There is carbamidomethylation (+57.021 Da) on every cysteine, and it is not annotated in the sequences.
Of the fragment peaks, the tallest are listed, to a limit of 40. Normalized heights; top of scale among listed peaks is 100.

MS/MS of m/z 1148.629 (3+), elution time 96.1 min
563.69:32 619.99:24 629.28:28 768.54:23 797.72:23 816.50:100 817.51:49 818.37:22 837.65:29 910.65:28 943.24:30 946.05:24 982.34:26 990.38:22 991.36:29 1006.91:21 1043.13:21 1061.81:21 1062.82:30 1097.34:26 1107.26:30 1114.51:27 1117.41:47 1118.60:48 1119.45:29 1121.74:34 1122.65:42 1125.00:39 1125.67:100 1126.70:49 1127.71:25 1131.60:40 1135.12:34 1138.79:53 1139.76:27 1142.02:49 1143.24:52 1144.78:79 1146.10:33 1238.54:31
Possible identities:
1. VLGSVNKVIIDQN[+0.9840]GGVAGANAAGVLPVLPLMENGR (40%)
2. VLGSVNKVIIDQNGGVAGAN[+0.9840]AAGVLPVLPLMENGR (10%)
Too few site-determining ions to place the modification firmly.
Fragment ions (first sequence):
563.69 32 unknown
619.99 24 y11++
629.28 28 unknown
768.54 23 unknown
797.72 23 unknown
816.50 100 y7+
817.51 49 y7+ iso1
818.37 22 unknown
837.65 29 unknown
910.65 28 b9+
943.24 30 unknown
946.05 24 unknown
982.34 26 unknown
990.38 22 b21++
991.36 29 unknown
1006.91 21 unknown
1043.13 21 unknown
1061.81 21 unknown
1062.82 30 unknown
1097.34 26 unknown
1107.26 30 unknown
1114.51 27 unknown
1117.41 47 unknown
1118.60 48 unknown
1119.45 29 unknown
1121.74 34 b11-NH3+
1122.65 42 unknown
1125.00 39 unknown
1125.67 100 y10+
1126.70 49 y10+ iso1
1127.71 25 unknown
1131.60 40 unknown
1135.12 34 unknown
1138.79 53 b11+
1139.76 27 b11+ iso1
1142.02 49 unknown
1143.24 52 unknown
1144.78 79 unknown
1146.10 33 unknown
1238.54 31 unknown

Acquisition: Sample species: Methylorubrum extorquens PA1. Experimental condition: strain: PA1; material: bacterial cells; setting: in planta (Arabidopsis thaliana phyllosphere). Proteolytic enzyme: trypsin. Mass spectrometer: Orbitrap Fusion. Fragmentation method: HCD. Low-resolution MS/MS; allow 0.5 m/z on fragment masses.